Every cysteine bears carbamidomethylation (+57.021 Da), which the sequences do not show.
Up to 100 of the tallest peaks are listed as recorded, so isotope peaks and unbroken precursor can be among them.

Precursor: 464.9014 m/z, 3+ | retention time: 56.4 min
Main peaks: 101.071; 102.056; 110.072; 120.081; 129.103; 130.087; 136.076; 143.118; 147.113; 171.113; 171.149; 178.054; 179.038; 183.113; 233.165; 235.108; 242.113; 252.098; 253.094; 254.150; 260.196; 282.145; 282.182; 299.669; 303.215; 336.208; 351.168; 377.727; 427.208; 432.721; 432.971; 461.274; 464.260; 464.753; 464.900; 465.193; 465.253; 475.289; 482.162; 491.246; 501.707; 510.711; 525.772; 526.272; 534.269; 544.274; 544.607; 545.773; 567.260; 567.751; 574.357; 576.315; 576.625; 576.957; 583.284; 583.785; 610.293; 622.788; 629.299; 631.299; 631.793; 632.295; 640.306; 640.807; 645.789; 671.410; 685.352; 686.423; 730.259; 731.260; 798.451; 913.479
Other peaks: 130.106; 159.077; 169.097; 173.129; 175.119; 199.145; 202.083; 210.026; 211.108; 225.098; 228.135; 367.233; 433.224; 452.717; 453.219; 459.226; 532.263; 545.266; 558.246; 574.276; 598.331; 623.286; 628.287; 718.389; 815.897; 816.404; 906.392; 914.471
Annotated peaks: 110.072 immonium H, 129.103 y(1)-H2O, 130.087 y(1)-NH3, 130.106 y(1)-H2O isotope, 147.113 y(1), 211.108 b(2)-NH3, 228.135 b(2), 260.196 y(2), 299.669 y(5)++, 427.208 y(11)+++, 459.226 p-NH3+++, 461.274 y(4), 464.900 p+++, 482.162 internal-NDHD, 525.772 y(9)++, 526.272 y(9)++ isotope, 558.246 b(10)-H2O++, 567.260 b(10)++, 574.276 y(10)-H2O++, 583.284 y(10)++, 583.785 y(10)++ isotope, 598.331 y(5), 631.299 y(11)-H2O++, 631.793 y(11)-NH3++, 632.295 y(11)-NH3++ isotope, 640.306 y(11)++, 640.807 y(11)++ isotope, 798.451 y(7), 913.479 y(8)
Putative peptide: INDHDLSHSNLK (99%)
Mods: none; Calculated monoisotopic mass: 1391.6793 Da; Mass error: +2.2 ppm; Matched intensity: 36%; Backbone bonds with an ion: 9 of 11; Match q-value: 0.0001; Species: Saccharomyces cerevisiae; Observed mass: 1391.682 Da

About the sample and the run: This sample is of Saccharomyces cerevisiae origin. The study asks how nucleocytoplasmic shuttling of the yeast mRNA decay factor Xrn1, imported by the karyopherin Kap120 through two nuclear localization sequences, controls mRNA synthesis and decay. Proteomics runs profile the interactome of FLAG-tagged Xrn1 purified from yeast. Sample conditions: treatment: anti-FLAG pull-down (bait Xrn1-FLAG); extract: SDS-PAGE in-gel tryptic digest. The sample was digested using trypsin. MS2 spectra: HCD, acquired on Q Exactive.